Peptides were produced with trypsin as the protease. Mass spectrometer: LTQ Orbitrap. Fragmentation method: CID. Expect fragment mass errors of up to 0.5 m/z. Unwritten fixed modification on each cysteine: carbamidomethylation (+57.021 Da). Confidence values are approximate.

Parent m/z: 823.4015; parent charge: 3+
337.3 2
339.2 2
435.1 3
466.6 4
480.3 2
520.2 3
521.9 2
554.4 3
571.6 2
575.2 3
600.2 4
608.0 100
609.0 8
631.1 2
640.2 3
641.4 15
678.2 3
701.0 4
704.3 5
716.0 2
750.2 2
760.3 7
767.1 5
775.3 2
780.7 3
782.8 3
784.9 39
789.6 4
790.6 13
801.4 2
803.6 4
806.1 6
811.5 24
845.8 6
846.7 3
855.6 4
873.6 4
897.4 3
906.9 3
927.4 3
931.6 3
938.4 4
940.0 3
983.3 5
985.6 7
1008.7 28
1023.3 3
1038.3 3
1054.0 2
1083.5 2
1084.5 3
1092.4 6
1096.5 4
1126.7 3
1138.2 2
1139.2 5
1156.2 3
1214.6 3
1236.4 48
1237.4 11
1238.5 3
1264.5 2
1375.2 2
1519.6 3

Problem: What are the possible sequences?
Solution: ERS(ph)PVELFTDPGEKVEVMLGR
How sure: confident

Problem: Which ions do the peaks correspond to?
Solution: 435.1 (b3-H2O+), 575.2 (y5+), 608.0 (y11++), 631.1 (b5-H2O+), 704.3 (y6+), 716.0 (y13++), 789.6 (y14++), 790.6 (precursor-H3PO4+++), 931.6 (y8+), 1008.7 (y18++), 1038.3 (b8+), 1214.6 (y11+), 1236.4 (b10-H2O+), 1237.4 (b10-H2O+ isotope), 1519.6 (b13-H2O+)

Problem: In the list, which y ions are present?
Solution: y5, y6, y8, y11, y13, y14 and y18.

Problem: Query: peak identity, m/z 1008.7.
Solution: mz=1008.7; ion=y18++; description=the last 18 residues (PVELFTDPGEKVEVMLGR), charge 2+

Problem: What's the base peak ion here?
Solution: For m/z 608.0, the assignment is y11++: the last 11 residues (PGEKVEVMLGR), charge 2+.